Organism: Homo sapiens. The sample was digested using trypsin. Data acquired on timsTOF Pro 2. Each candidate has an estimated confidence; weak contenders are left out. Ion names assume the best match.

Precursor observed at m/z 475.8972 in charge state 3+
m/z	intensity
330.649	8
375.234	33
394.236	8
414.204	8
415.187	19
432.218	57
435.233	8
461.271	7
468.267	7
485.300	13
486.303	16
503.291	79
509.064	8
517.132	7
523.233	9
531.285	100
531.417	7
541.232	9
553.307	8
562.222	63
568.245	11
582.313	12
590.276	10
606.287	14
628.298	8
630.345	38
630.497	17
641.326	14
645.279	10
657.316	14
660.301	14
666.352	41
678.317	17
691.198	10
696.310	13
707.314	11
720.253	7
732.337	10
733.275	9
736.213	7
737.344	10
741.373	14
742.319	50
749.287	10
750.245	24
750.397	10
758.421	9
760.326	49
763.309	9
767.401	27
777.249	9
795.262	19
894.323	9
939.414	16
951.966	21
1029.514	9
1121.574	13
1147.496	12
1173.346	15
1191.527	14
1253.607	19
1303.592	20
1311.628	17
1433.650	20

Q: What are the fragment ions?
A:
y3 +LSR 375.23
y4 +Q 503.29
y5 +Y 666.35
y6 +T 767.40
b4 562.22
b6 +PT 760.33
b6-H2O 742.32
b9-NH3 1147.50

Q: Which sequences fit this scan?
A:
#1 ERM(ox)EPTYQLSR (high)

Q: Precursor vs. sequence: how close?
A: Since the calculated m/z is 475.8979, the error works out to -1.4 ppm.